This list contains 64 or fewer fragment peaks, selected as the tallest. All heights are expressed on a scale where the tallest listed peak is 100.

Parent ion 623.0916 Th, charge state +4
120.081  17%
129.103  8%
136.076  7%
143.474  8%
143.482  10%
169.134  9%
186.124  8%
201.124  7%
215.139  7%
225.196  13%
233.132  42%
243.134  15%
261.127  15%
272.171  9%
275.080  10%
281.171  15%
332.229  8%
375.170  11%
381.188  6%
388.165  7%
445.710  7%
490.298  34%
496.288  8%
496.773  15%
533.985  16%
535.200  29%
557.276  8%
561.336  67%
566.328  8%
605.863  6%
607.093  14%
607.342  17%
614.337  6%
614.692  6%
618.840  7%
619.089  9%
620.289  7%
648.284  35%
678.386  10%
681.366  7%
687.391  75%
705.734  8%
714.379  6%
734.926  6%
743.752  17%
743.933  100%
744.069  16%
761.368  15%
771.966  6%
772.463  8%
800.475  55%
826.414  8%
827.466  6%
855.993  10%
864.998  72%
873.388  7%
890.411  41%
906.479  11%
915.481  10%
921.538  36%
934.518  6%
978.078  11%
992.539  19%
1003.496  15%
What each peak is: y13(2+) at 743.933, y12(2+) at 687.391, y15(2+) at 864.998, y5 at 561.336, y14(2+) at 800.475, a2 at 233.132, b7 at 890.411, y16(2+) at 921.538, b5 at 648.284, y4 at 490.298, b4 at 535.200, y19(3+) at 743.752, parent-64(4+) 13C at 607.342, y14(3+) at 533.985, y5(2+) at 281.171, b8 at 1003.496, b6 at 761.368, internal LE at 243.134, b2 at 261.127, parent-64(4+) at 607.093, b3 at 375.170, b15-18(2+) at 906.479, y17(2+) at 978.078, y15-18(2+) at 855.993, internal NC[Carbamidomethyl] at 275.080, y12-18(2+) at 678.386, b15(2+) at 915.481, parent-17(4+) 13C at 619.089, y18(3+) at 705.734, y2 at 332.229, y13(3+) at 496.288, b7-64 at 826.414, y10(2+) at 566.328, y1-18 at 129.103, parent-17(4+) at 618.840, internal INC[Carbamidomethyl] at 388.165, b7-17 at 873.388, internal TV at 201.124, a5 at 620.289, internal LE-28 at 215.139, y16(3+) at 614.692, y13-18(2+) at 734.926
Proposed peptides: {"M[Oxidation]INC[Carbamidomethyl]LLELLELRVDTVAGTK[Carbamidomethyl]K": "70%"}

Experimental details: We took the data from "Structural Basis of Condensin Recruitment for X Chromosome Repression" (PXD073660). Taxon: Caenorhabditis elegans. Experimental condition: treatment: BS3 cross-linking; dose: 0.5 mM BS3; extract: in-gel trypsin digest of cross-linked bands. Proteolytic enzyme: trypsin. Acquisition instrument: Orbitrap Ascend.